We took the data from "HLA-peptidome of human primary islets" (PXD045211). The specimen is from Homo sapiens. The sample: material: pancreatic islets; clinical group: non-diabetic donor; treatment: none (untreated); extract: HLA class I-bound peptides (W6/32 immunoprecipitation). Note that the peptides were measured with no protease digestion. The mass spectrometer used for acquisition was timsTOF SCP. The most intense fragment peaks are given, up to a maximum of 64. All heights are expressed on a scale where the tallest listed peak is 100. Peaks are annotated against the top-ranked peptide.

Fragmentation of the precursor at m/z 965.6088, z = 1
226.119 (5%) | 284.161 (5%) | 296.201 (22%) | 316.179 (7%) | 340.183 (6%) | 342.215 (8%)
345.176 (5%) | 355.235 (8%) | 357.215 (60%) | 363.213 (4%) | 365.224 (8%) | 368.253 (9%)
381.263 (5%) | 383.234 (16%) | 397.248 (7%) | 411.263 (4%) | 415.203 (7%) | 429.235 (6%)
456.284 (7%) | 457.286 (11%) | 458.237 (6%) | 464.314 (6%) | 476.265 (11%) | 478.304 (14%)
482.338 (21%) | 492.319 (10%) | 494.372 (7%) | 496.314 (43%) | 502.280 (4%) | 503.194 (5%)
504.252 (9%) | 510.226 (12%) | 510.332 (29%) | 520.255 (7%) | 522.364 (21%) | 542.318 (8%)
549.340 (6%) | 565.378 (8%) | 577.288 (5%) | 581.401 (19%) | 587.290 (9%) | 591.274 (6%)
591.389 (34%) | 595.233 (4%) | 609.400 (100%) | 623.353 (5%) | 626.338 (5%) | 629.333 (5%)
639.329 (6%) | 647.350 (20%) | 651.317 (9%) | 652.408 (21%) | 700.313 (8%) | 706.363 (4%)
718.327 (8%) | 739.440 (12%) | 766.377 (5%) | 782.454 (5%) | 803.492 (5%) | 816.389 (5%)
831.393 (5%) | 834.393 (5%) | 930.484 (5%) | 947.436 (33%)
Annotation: y3 +PQI (357.22); y4 +V (456.28); y6 +PV (652.41); y7 +S (739.44); b4 (411.26); b5 +V (510.33); b6 +V (609.40); b5-H2O (492.32); b6-H2O (591.39); a5 (482.34); a6 (581.40); internal SPV (284.16); internal PVV (296.20); internal SPVV (383.23); internal LSPV (397.25)
Potential peptides:
1) LLSPVVPQI, probability 0.99
Monoisotopic mass: 964.5957 Da | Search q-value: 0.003 | Source protein: Nuclear pore complex protein Nup93 (NUP93, Q8N1F7) | Location: 645-653 | Precursor neutral mass: 964.602 Da